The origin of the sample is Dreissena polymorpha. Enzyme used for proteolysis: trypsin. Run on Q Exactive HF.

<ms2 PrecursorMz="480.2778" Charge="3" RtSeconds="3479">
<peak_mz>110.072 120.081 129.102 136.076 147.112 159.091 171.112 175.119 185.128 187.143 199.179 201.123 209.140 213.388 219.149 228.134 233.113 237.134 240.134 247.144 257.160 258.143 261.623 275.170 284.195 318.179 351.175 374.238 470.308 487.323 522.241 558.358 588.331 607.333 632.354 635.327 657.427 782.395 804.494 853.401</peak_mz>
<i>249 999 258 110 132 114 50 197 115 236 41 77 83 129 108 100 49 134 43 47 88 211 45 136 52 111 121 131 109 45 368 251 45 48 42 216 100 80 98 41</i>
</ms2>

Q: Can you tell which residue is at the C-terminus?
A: Lysine, i.e. K.

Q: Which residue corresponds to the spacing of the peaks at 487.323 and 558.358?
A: The distance between the peaks is 71.035, which fits the residue mass of alanine (A), 71.037.

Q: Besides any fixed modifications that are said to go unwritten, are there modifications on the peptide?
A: No modifications to list.

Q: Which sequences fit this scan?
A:
* HVNNGLFVALVQK (very strong)

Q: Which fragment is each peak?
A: 110.07 [imm(H)]; 120.08 [imm(F)]; 129.10 [y1-H2O]; 147.11 [y1]; 171.11 [int. GL]; 185.13 [int. AL]; 209.14 [a2]; 219.15 [int. FV-CO]; 228.13 [int. VQ]; 233.11 [b4++]; 237.13 [b2]; 247.14 [int. FV]; 257.16 [y2-H2O]; 258.14 [y2-NH3]; 261.62 [b5++]; 275.17 [y2]; 284.20 [int. VAL]; 318.18 [int. GLF]; 351.18 [b3]; 374.24 [y3]; 487.32 [y4]; 522.24 [b5]; 558.36 [y5]; 607.33 [a6]; 635.33 [b6]; 657.43 [y6]; 782.40 [b7]; 804.49 [y7]

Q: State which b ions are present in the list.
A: b2, b3, b4, b5, b6 and b7.